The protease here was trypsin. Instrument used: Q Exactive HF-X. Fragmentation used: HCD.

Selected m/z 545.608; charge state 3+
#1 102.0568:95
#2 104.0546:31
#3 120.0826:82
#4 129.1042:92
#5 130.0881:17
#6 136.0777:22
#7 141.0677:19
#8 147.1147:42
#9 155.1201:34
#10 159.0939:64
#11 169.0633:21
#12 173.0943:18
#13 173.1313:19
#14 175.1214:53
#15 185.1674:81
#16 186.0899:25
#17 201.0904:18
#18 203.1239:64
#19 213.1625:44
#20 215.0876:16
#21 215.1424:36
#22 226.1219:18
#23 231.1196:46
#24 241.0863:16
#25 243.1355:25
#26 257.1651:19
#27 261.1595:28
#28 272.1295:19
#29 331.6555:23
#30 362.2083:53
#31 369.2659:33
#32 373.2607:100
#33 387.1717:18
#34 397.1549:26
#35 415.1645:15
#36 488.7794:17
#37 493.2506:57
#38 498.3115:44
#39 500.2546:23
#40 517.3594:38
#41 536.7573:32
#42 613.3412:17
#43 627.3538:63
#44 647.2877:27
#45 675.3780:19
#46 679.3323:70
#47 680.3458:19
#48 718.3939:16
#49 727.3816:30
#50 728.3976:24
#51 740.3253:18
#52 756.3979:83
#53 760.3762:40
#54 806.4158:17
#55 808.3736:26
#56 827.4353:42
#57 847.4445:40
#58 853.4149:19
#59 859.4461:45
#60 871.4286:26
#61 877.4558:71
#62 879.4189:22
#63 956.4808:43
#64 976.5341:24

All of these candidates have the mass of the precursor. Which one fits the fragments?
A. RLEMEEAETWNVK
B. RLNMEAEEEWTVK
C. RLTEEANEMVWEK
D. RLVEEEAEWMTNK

Best fit: D

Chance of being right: 99%
Fragment ions: Imm-E = 102.0568, Imm-M = 104.0546, y1-H2O = 129.1042, y1-NH3 = 130.0881, y1 = 147.1147, Imm-W = 159.0939, y3-NH3 2+ = 173.0943, y2 = 261.1595, y5-NH3 2+ = 331.6555, y3 = 362.2083, b3 = 369.2659, internal AEW = 387.1717, y4 = 493.2506, b4 = 498.3115, b5 = 627.3538, y5 = 679.3323, b6 = 756.3979, y6 = 808.3736, b7 = 827.4353, y7 = 879.4189, b8 = 956.4808